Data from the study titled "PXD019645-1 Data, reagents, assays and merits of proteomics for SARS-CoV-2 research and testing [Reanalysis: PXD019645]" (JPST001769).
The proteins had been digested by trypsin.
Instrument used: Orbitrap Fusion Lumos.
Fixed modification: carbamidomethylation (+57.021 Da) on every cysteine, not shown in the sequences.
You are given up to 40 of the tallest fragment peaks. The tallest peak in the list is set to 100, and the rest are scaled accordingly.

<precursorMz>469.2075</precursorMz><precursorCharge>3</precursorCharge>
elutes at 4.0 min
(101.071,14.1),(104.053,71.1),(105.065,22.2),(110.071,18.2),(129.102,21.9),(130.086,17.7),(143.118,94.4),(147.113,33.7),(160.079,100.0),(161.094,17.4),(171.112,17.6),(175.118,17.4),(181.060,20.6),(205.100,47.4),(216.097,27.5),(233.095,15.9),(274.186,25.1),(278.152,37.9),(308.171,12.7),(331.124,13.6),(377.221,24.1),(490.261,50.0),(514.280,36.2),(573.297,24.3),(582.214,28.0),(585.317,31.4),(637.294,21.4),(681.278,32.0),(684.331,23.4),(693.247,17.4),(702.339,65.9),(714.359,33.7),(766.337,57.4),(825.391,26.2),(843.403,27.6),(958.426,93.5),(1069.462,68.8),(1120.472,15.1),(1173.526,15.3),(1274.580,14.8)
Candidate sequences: {"MTSQDEEAHVMK": 0.99}
Chemical formula: C56H92N16O22S2 | Mass error: -0.5 ppm | Share of listed intensity explained: 51% | Bonds covered: 9 of 11 | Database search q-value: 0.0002
Annotated peaks: 101.071 (Imm-Q), 104.053 (Imm-M), 110.071 (Imm-H), 129.102 (y1-H2O), 130.086 (y1-NH3), 147.113 (y1), 205.100 (a2), 216.097 (int. SQ), 233.095 (b2), 278.152 (y2), 308.171 (int. AHV), 331.124 (int. SQD), 377.221 (y3), 514.280 (y4), 585.317 (y5), 714.359 (y6), 825.391 (y7-H2O), 843.403 (y7), 958.426 (y8), 1069.462 (y9-NH3), 1173.526 (y10)